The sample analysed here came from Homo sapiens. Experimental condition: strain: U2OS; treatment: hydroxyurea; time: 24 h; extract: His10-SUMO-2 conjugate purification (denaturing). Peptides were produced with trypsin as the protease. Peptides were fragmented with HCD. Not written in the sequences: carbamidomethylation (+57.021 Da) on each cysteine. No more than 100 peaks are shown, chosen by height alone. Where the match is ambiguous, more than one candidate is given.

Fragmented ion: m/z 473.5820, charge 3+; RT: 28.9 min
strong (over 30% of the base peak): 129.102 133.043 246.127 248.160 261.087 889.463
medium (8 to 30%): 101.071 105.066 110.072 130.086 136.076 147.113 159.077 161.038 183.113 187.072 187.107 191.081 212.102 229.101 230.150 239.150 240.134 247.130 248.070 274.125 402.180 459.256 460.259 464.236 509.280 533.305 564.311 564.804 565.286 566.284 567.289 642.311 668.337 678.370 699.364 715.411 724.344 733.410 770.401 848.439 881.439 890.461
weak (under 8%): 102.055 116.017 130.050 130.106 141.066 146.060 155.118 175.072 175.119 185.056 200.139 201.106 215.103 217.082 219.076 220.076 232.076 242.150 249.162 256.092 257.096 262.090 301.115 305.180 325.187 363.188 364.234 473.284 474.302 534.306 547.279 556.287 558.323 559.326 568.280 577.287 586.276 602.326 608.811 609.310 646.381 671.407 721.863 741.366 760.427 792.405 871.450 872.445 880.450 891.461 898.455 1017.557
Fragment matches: y1 (147.113) | y2 (248.160) | y3 (363.188) | y4 (464.236) | y5 (565.286) | y6 (678.370) | y7 (792.405) | y8 (889.463) | y9 (1017.557) | y9^2 (509.280) | b2 (274.125) | b3 (402.180) | b6 (741.366) | y1-H2O (129.102) | y1-NH3 (130.086) | y2-H2O (230.150) | y5-H2O (547.279) | y8-H2O (871.450) | y8-NH3 (872.445) | y10-H2O^2 (564.311) | y10-NH3^2 (564.804) | b6-NH3 (724.344) | b10-H2O^2 (577.287) | a1 (133.043) | a2 (246.127) | int PN (212.102) | int TD (217.082) | int LQ (242.150) | int PNL (325.187) | int PNLTTD (642.311) | imm. Q (101.071) | y1-H2O 13C (130.106) | a2 13C (247.130) | y2 13C (249.162) | y5 13C (566.284) | y8 13C (890.461) | y8 13C2 (891.461)
Sequences that fit:
* CLQKPNLTTDTK 99%
Modified residues: only the fixed ones; Chemical formula: C59H103N17O21S; Calculated monoisotopic mass: 1417.7235 Da; Precursor error: +0.5 ppm; Cleavages seen: 10 of 11; Source protein: Lysine-specific demethylase 5B (KDM5B, Q9UGL1); Residues: 193-204; Organism: Homo sapiens; Order not fixed by the main ion series: C1-L2